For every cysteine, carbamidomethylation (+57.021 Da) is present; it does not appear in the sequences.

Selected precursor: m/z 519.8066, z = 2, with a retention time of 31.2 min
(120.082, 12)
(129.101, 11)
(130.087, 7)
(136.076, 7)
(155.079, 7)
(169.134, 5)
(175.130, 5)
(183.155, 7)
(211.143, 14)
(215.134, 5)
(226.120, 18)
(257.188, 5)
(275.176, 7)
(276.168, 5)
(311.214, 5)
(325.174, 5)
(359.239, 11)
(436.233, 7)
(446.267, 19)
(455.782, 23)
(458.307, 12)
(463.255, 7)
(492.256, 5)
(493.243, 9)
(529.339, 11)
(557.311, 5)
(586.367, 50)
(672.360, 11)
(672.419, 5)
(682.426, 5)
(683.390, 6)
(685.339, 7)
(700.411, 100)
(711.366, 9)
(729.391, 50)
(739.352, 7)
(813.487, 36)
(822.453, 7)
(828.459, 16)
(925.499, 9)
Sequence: AGPLNGAVALR [very strong]
PTMs: none
Chemical formula: C45H79N15O13
Monoisotopic mass: 1037.5982 Da
Matched intensity: 55%
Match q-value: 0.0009
From protein: Apolipoprotein B-100-like (LOC109112646, A0A9R0BGJ3)
Position in protein: 1435-1445
Species: Cyprinus carpio
Order not fixed by the main ion series: A1-G2, A9-R11
Ion assignments:
155.079: int GP
211.143: int PL
226.120: b3
359.239: y3
455.782: y9(2+)
458.307: y4
492.256: b6-H2O
493.243: b6-NH3
529.339: y5
586.367: y6
683.390: y7-NH3
700.411: y7
813.487: y8

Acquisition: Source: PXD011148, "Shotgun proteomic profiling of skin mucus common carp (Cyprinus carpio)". Sample origin: Cyprinus carpio. Sample conditions: material: skin mucus; treatment: non-exposed control; group: non-exposed control. Digestion enzyme: trypsin. Instrument used: TripleTOF 5600.